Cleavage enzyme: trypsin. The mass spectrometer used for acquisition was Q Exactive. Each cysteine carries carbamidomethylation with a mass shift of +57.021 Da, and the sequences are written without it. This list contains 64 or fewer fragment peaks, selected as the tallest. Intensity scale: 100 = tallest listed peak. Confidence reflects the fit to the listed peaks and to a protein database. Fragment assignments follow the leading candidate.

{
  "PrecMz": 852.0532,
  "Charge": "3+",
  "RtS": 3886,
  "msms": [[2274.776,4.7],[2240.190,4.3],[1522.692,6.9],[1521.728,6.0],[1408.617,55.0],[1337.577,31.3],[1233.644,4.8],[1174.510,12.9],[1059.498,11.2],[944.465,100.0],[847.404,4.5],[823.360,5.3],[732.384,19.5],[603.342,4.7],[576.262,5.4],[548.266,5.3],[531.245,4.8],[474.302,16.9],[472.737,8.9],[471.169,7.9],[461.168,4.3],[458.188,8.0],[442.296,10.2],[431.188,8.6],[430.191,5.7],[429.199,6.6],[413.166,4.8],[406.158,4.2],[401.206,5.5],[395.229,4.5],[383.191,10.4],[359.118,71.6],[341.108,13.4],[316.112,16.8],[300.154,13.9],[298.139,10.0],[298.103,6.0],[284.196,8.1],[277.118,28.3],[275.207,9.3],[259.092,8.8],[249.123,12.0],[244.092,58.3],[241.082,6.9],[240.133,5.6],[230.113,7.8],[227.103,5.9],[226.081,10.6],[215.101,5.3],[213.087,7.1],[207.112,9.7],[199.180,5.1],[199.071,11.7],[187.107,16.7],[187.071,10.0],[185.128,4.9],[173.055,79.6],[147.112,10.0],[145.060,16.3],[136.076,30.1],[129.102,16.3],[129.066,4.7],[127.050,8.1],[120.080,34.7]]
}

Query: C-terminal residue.
Lysine (K).

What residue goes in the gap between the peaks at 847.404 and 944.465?
Gap 97.061: proline (P), residue mass 97.053.

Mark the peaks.
y1 +K (147.112); y2 +K (275.207); y4 +AQ (474.302); y5 +E (603.342); y6 +E (732.384); y7 +D (847.404); y8 +P (944.465); y8^2 (472.737); y9 +D (1059.498); y10 +D (1174.510); y11 +Y (1337.577); y12 +A (1408.617); b2 +DG (173.055); b3 +A (244.092); b4 +D (359.118); b5 +V (458.188); y1-H2O (129.102); b3-H2O (226.081); b4-H2O (341.108); a2 (145.060); a5 (430.191); internal-GA (129.066); internal-IA (185.128); internal-AD (187.071); internal-DV-CO (187.107); internal-DP (213.087); internal-DV (215.101); internal-EE-H2O (241.082); internal-FE-CO (249.123); internal-EE (259.092); internal-FE (277.118); internal-GLI (284.196); internal-EEG-H2O (298.103); internal-EGL (300.154); internal-EEG (316.112); internal-FEE (406.158); internal-EEGL (429.199); internal-PDEE (471.169); immonium F (120.080); immonium Y (136.076)

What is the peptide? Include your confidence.
1) DGADVFEEGLIAYDDPDEEAQKK (confident, 99%)